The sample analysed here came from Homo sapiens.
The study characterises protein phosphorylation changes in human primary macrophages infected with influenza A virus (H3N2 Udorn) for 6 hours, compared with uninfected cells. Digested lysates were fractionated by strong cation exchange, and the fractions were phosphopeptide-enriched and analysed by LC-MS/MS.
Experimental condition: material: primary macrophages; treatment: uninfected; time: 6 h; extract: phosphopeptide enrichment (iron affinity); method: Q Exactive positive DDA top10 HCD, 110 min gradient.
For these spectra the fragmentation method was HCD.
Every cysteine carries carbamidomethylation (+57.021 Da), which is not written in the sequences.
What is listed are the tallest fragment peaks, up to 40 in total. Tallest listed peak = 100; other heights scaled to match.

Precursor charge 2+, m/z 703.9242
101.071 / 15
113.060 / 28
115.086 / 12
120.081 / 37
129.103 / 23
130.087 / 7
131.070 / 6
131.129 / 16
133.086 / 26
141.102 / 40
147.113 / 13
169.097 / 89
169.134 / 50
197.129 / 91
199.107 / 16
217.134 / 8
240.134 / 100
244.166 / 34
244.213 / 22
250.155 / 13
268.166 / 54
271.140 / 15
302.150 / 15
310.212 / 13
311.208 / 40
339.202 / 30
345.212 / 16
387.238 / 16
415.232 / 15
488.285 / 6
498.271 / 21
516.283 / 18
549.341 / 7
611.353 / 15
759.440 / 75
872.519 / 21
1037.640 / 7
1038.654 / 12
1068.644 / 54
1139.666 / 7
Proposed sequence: VPAAPVLPFGLTPK (high, 99%)
Mods: none | Chemical formula: C69H111N15O16 | Precursor mass error: +0.4 ppm | Share of listed intensity explained: 80% | Backbone bonds with an ion: 8 of 13 | Protein's organism: Homo sapiens | Precursor neutral mass: 1405.834 Da | Stretches of unproven order: V1-P2, P5-V6, P8-L11
Fragment ions: {"imm F": 120.081, "y1-H2O": 129.103, "y1-NH3": 130.087, "internal PA-CO": 141.102, "y1": 147.113, "internal PA": 169.097, "a2": 169.134, "b2": 197.129, "internal TP": 199.107, "internal PAA": 240.134, "y2": 244.166, "b3-H2O": 250.155, "b3": 268.166, "internal PFG": 302.150, "internal PVL": 310.212, "a4": 311.208, "b4": 339.202, "y3": 345.212, "internal LPFG": 415.232, "internal PFGLT": 516.283, "internal PAAPVL": 549.341, "internal PVLPFG": 611.353, "y7": 759.440, "y8": 872.519, "y10": 1068.644}